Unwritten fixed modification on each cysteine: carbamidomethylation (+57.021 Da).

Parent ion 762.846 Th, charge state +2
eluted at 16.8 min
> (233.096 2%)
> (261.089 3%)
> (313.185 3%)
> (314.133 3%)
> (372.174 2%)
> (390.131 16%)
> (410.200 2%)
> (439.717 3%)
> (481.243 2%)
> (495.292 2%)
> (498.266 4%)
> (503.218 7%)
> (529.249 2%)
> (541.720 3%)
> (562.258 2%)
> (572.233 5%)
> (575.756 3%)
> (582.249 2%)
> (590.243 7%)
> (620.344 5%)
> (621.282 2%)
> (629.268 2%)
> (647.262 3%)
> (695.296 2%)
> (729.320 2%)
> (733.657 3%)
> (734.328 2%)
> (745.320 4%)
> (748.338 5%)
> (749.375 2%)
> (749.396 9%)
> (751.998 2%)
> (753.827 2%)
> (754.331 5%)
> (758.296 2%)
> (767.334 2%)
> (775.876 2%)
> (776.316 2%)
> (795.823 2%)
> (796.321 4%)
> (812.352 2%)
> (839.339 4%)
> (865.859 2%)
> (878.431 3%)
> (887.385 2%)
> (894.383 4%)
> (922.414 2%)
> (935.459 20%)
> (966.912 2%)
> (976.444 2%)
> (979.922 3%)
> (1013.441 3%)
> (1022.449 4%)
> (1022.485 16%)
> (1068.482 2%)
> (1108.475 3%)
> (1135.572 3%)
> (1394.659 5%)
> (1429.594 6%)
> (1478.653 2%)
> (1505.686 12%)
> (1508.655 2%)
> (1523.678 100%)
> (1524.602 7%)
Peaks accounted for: a2 = 233.096; b2 = 261.089; int. EEL = 372.174; b3 = 390.131; y7++ = 439.717; b4 = 503.218; b5-H2O = 572.233; b5 = 590.243; y5 = 620.344; b6-H2O = 629.268; b6 = 647.262; y6 = 749.396; parent-NH3++ = 754.331; b7-H2O = 758.296; b7 = 776.316; y7 = 878.431; y8 = 935.459; y9 = 1022.485; y10 = 1135.572
Match: MEELSGEENAFIR
Chance of being right: 0.90
PTMs: none; Calculated monoisotopic mass: 1523.6926 Da; Explained intensity: 33%; Backbone bonds with an ion: 7 of 12; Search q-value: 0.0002; Source protein: LAO/AO transport system ATPase (Amuc_2020, B2UP59); Position in protein: 115-127; Precursor neutral mass: 1523.677 Da; Order not fixed by the main ion series: M1-E2, N9-R13

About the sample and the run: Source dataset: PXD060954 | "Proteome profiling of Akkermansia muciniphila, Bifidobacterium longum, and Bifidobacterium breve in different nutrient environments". In terms of species, the sample is from Akkermansia muciniphila ATCC BAA-835. Experimental condition: strain: ATCC BAA-835; treatment: monoculture; medium: BHI base medium; material: cell pellet; time: 24 h. Proteins were digested with trypsin. The experiment used timsTOF Pro as its mass spectrometer.